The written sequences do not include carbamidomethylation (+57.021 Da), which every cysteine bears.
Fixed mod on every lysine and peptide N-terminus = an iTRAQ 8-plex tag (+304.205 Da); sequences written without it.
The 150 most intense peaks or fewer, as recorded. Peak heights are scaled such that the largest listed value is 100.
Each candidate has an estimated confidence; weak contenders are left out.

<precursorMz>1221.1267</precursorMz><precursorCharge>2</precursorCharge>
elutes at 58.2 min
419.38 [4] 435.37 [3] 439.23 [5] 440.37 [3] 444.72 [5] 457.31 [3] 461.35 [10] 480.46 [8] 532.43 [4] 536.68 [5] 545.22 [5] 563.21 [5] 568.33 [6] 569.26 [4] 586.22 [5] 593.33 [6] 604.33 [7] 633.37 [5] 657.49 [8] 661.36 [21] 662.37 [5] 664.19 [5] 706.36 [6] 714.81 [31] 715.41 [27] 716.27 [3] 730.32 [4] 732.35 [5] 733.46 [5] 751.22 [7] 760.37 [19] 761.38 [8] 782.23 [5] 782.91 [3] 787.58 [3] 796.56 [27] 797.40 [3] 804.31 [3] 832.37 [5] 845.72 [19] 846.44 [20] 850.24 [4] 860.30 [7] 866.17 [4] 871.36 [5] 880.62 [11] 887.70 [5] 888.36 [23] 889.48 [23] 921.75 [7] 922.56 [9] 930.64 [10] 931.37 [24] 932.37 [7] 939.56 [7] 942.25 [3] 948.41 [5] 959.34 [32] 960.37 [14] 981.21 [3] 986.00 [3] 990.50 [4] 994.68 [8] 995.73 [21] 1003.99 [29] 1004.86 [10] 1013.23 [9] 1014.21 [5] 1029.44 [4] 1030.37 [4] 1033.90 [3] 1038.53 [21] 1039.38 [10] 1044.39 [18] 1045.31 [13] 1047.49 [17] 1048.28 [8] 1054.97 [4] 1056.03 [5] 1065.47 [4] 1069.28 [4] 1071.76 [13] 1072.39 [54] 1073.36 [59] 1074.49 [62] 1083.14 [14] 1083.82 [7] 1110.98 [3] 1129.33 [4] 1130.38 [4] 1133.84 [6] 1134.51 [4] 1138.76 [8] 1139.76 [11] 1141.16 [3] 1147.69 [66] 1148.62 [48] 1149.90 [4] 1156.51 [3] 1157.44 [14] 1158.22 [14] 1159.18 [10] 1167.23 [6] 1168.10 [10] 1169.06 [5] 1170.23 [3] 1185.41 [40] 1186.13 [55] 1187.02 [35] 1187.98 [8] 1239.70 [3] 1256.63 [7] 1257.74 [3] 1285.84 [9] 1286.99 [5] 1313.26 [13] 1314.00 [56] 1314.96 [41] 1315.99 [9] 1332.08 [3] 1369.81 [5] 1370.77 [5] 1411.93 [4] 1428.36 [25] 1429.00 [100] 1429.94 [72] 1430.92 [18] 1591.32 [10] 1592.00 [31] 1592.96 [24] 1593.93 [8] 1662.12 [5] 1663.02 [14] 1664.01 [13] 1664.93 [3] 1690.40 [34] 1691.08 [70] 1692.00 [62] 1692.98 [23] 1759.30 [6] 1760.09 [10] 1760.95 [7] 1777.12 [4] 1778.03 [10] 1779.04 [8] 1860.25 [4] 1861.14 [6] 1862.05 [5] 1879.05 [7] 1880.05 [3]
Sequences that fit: {"RAEVQALLQDYVSTQSAEE": "99%"}
Molecular formula: C97[13C]7H169N28[15N]O38 | Explained intensity: 39% | Bond coverage: 14 of 18 | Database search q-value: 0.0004
Explained peaks: b10 (1429.00); b10 iso1 (1429.94); b12 (1691.08); b18++ (1147.69); b12 iso1 (1692.00); b9 (1314.00); b8 (1186.13); b9 iso1 (1314.96); b8 iso1 (1187.02); b11 (1592.00); b11++ (796.56); b11 iso1 (1592.96); b3 (661.36); b4 (760.37); a12 (1663.02); b13 (1778.03); b13-H2O (1760.09); b1 (461.35); b9++ (657.49); b13 iso1 (1779.04); b4 iso1 (761.38); b14 (1879.05); y11 (1256.63); b14-H2O (1861.14); y5 (563.21); y12 (1369.81); y12 iso1 (1370.77); b3 iso1 (662.37); a3 (633.37); b10-NH3 (1411.93); b2 (532.43); y4 (435.37); y11-NH3 (1239.70); y11 iso1 (1257.74); b14 iso1 (1880.05)

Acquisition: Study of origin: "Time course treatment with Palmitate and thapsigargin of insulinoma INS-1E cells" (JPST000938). Source species: Rattus rattus. Recorded for this sample: material: INS-1E insulinoma cells; strain: INS-1E. Digestion: trypsin. These are CID spectra acquired on LTQ Orbitrap Velos. Expect fragment mass errors of up to 0.5 m/z.